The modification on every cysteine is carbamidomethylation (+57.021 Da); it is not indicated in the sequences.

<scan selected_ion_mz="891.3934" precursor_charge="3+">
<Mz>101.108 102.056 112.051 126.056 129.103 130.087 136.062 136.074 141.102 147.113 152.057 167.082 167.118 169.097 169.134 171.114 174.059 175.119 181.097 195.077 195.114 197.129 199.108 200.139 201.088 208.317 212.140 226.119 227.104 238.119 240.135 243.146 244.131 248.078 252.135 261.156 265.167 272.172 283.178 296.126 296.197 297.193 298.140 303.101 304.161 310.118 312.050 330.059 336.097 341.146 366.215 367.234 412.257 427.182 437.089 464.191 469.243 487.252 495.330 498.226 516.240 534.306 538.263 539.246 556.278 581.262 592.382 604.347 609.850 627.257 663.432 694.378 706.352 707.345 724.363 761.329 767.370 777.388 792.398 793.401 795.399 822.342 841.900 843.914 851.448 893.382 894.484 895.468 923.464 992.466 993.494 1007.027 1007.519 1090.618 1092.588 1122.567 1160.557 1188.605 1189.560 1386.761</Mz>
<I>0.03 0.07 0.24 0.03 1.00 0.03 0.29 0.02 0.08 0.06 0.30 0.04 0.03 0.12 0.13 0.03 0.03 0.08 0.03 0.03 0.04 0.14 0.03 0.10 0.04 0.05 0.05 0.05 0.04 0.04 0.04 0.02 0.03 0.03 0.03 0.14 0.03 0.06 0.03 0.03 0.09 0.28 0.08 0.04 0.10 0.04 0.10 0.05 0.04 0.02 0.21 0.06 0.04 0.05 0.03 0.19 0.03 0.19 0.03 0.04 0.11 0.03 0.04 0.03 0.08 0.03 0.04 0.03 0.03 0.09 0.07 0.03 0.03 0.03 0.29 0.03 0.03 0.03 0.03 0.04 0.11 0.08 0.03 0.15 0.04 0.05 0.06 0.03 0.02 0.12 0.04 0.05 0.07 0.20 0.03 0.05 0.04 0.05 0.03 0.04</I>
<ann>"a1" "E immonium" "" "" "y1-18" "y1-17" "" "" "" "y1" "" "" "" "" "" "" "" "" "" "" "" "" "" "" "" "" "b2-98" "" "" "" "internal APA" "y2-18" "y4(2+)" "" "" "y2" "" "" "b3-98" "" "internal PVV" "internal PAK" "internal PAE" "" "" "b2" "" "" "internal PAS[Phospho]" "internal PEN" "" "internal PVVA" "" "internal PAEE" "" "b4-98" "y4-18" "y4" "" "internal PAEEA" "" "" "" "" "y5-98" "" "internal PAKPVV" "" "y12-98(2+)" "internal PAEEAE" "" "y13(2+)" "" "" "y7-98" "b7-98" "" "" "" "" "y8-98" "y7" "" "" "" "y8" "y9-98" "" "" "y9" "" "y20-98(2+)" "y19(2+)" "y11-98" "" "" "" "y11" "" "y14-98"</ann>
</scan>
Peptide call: KT[Phospho]AT[Phospho]PAEEAEPAKPVVAPAS[Phospho]PENK, probability 99%
Molecular formula: C106H177N28O46P3
Calculated mass: 2671.1585 Da
Precursor error: -0.0 ppm
Order not fixed by the main ion series: K1-T2, A3-P5, A6-P11, A12-K13, P14-V15, P18-S20, P21-E22

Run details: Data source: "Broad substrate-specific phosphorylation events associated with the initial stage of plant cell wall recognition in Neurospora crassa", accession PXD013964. The sample is from Neurospora crassa. Recorded for this sample: strain: FGSC 2489; genotype: wild type; medium: Vogel's salts, pre-grown on 2% sucrose; treatment: D-xylose; dose: 2 mM; time: 2 minute; extract: IMAC phosphopeptide enrichment. Instrument = Q Exactive.